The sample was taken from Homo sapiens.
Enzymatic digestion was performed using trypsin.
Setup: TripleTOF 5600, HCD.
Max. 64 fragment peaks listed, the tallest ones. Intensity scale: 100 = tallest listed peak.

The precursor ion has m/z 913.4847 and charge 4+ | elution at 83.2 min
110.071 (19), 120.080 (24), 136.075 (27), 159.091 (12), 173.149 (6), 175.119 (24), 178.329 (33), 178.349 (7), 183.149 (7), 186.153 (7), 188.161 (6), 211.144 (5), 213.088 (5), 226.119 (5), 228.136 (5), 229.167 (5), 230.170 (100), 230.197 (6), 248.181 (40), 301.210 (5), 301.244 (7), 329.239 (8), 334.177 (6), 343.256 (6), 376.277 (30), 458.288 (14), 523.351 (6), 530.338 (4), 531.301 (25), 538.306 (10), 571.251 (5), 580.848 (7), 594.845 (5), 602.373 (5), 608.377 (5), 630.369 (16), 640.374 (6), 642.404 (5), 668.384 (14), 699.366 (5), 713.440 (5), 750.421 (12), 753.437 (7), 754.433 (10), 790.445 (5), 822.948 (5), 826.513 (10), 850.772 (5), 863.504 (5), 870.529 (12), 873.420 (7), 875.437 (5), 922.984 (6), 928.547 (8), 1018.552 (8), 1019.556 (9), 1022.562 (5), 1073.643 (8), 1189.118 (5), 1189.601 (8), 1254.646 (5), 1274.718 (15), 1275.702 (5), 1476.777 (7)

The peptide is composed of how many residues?
28 residues in total.

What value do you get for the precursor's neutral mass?
3649.910 Da, the result of (m/z minus 1.00728) times 4.

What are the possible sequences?
[TMT6plex]-VNK[TMT6plex]DC[Carbamidomethyl]IFVAWDRPDSDGGSPIIGYLIER 0.99

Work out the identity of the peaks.
175.119,y1 +R
530.338,y4 +LIE
750.421,y6 +GY
863.504,y7 +I
1073.643,y9 +PI
580.848,y10^2 +S
1274.718,y12 +GG
1476.777,y14 +SD
922.984,y17^2 +RPD
329.239,b1 +[TMT6plex]-V
458.288,b4^2 +NK[TMT6plex]D
538.306,b5^2 +C[Carbamidomethyl]
594.845,b6^2 +I
668.384,b7^2 +F
753.437,b9^2 +VA
1189.118,b16^2
301.244,a1
334.177,internal IGY
120.080,imm F
136.075,imm Y
159.091,imm W
230.170,tag ion

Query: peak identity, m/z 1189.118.
The signal at m/z 1189.118 is annotated b16^2: the first 16 residues (VNKDCIFVAWDRPDSD), charge 2+.

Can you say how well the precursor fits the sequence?
Calc. m/z 913.4815, error +3.5 ppm.